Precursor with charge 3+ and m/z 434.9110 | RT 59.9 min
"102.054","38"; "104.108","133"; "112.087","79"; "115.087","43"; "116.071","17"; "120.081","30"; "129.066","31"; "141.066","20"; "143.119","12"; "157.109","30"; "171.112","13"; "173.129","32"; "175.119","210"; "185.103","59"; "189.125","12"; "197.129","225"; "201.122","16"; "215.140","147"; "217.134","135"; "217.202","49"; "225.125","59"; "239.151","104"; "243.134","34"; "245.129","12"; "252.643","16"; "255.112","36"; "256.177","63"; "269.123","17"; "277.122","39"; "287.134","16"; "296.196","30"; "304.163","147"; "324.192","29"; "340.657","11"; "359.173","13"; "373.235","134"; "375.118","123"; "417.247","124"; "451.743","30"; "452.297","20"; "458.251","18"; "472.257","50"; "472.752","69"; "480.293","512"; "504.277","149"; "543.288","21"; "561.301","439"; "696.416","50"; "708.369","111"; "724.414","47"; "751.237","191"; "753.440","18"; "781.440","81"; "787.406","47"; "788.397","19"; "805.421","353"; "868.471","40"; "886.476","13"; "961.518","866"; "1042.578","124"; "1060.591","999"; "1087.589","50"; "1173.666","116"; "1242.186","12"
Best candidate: ELVRPFGSLER
How sure: 99%
Modifications: none
Monoisotopic mass: 1301.7092 Da
Matched intensity: 78%
Protein's organism: Homo sapiens
Fragment matches: {"y_1": 175.119, "y_2": 304.163, "y_3": 417.247, "y_4": 504.277, "y_4(2+)": 252.643, "y_5": 561.301, "y_6": 708.369, "y_7": 805.421, "y_8": 961.518, "y_9": 1060.591, "y_10": 1173.666, "b_2": 243.134, "b_8": 886.476, "y_1-18": 157.109, "y_2-17": 287.134, "y_5-18": 543.288, "y_7-18": 787.406, "y_7-17": 788.397, "y_8-18(2+)": 472.257, "y_8-17(2+)": 472.752, "y_9-18": 1042.578, "b_2-18": 225.125, "b_3-18": 324.192, "b_4-18": 480.293, "b_6-18": 724.414, "b_7-18": 781.440, "b_8-18": 868.471, "a_1": 102.054, "a_2": 215.140, "internal-SL-28": 173.129, "internal-SL": 201.122, "internal-PF-28": 217.134, "internal-PF": 245.129, "internal-VR": 256.177, "internal-RPFG": 458.251, "imm R-17": 112.087, "imm F": 120.081}

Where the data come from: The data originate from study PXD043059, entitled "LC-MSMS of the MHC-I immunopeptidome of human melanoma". The sample was prepared from Homo sapiens. Sample conditions: extract: MHC class I immunoprecipitated peptides. The peptides were analyzed without enzymatic digestion. Spectrometer: orbitrap.